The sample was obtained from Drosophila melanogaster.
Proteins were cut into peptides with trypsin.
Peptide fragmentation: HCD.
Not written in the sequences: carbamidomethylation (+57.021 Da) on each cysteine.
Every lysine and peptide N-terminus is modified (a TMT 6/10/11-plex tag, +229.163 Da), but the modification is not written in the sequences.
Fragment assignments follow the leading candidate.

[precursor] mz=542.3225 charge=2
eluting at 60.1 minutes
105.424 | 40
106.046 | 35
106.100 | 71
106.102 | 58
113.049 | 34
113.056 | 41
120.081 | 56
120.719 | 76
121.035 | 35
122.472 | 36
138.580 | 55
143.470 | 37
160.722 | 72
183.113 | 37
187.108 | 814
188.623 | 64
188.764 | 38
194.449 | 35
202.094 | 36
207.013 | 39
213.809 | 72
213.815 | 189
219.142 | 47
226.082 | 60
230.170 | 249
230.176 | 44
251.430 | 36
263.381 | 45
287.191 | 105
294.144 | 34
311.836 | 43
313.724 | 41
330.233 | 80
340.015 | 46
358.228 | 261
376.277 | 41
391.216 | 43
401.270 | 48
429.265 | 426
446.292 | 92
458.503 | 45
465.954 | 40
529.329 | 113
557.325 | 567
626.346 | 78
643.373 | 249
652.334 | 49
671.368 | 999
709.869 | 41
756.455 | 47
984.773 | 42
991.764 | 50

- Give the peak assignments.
  187.108 y2+ +PA
287.191 b1+ +G
358.228 b2+ +A
429.265 b3+ +A
557.325 b4+ +Q
671.368 b5+ +N
330.233 a2+
401.270 a3+
529.329 a4+
643.373 a5+
230.170 intact tag

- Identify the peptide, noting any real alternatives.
  GAAQNIIPA, 0.95